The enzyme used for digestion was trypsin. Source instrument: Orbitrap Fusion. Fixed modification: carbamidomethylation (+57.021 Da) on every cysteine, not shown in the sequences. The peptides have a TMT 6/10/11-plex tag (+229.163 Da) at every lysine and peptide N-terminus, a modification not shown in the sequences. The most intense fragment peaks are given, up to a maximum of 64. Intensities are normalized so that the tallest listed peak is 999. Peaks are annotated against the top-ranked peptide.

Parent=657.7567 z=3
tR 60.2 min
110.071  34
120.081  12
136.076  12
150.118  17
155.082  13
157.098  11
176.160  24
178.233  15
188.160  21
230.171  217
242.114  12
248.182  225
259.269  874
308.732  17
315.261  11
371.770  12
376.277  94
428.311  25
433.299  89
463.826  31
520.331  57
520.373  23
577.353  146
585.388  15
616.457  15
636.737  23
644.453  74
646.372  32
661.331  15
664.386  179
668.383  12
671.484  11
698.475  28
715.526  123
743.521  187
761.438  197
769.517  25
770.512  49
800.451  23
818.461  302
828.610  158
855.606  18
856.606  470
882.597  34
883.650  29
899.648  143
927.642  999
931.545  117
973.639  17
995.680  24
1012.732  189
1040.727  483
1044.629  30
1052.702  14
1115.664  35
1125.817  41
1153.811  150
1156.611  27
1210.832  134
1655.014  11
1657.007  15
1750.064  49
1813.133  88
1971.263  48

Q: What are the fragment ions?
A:
376.277 y1
433.299 y2
520.331 y3
577.353 y4
664.386 y5
761.438 y6
818.461 y7
931.545 y8
1044.629 y9
1115.664 y10
644.453 b2
743.521 b3
856.606 b4
927.642 b5
1040.727 b6
1153.811 b7
1210.832 b8
646.372 y5-H2O
800.451 y7-H2O
616.457 a2
715.526 a3
828.610 a4
899.648 a5
1012.732 a6
1125.817 a7
1971.263 precursor
155.082 internal GP
242.114 internal GPS
230.171 tag ion

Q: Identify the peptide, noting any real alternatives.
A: GKVIAILGPSGSGK - almost certain

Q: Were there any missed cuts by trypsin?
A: Missed sites: 1, after K2.

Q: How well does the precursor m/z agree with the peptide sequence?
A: From the calculated m/z, 657.7572, an error of -0.7 ppm follows.